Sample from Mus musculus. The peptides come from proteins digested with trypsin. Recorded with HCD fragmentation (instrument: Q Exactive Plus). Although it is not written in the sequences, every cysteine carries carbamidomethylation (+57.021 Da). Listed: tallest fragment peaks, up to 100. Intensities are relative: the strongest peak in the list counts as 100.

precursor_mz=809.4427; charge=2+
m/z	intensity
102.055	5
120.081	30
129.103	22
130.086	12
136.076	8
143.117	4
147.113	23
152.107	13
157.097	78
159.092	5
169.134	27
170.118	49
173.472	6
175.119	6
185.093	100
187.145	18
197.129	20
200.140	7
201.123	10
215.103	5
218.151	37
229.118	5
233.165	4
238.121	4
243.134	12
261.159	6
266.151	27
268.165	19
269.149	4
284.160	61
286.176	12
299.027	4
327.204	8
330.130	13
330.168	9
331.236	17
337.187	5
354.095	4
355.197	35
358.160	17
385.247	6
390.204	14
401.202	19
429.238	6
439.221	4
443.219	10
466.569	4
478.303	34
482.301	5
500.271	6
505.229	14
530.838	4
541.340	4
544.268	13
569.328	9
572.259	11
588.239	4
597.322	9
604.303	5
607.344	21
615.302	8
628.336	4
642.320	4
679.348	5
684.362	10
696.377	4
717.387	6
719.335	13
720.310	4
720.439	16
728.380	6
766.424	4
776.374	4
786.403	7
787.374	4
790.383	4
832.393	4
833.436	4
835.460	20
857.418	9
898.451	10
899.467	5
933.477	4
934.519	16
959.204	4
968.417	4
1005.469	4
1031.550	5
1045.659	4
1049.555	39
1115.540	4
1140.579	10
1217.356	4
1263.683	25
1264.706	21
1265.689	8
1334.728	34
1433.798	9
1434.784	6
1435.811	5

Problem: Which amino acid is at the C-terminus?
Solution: It is lysine (K).

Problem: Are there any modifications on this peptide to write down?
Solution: Yes; hydroxyisobutyrylation on K5.

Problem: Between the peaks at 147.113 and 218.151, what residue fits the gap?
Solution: That is a gap of 71.038, so it matches alanine (A) (residue mass 71.037).

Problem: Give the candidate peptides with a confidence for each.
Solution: SPVAK[hydroxyisobutyryl]DVDLEFLAK
Match confidence: 0.90
Also possible: none found

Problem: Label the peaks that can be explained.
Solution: 185.093 -> b2, 157.097 -> a2, 284.160 -> b3, 1049.555 -> y9, 218.151 -> y2, 355.197 -> b4, 478.303 -> y4, 1334.728 -> y11, 120.081 -> F immonium, 169.134 -> int(PV-CO), 266.151 -> b3-H2O, 1263.683 -> y10, 147.113 -> y1, 129.103 -> y1-H2O, 607.344 -> y5, 197.129 -> int(PV), 835.460 -> y7, 401.202 -> int(AK[hydroxyisobutyryl]D), 268.165 -> int(PVA), 331.236 -> y3, 358.160 -> int(DLE), 720.439 -> y6, 934.519 -> y8, 505.229 -> int(DLEF), 390.204 -> int(LEF), 330.130 -> int(DVD), 286.176 -> int(AK[hydroxyisobutyryl]), 243.134 -> int(LE), 130.086 -> y1-NH3, 1140.579 -> b10, 898.451 -> b8, 684.362 -> b6, 201.123 -> y2-NH3, 1433.798 -> y12, 569.328 -> b5, 330.168 -> int(K[hydroxyisobutyryl]D), 597.322 -> int(PVAK[hydroxyisobutyryl]D), 327.204 -> a4, 200.140 -> y2-H2O, 429.238 -> int(K[hydroxyisobutyryl]DV), 261.159 -> int(FL), 500.271 -> int(VAK[hydroxyisobutyryl]D), 385.247 -> int(VAK[hydroxyisobutyryl]), 102.055 -> E immonium, 482.301 -> int(PVAK[hydroxyisobutyryl]), 215.103 -> int(DV), 337.187 -> b4-H2O, 229.118 -> int(DL), 1031.550 -> y9-H2O, 233.165 -> int(FL-CO)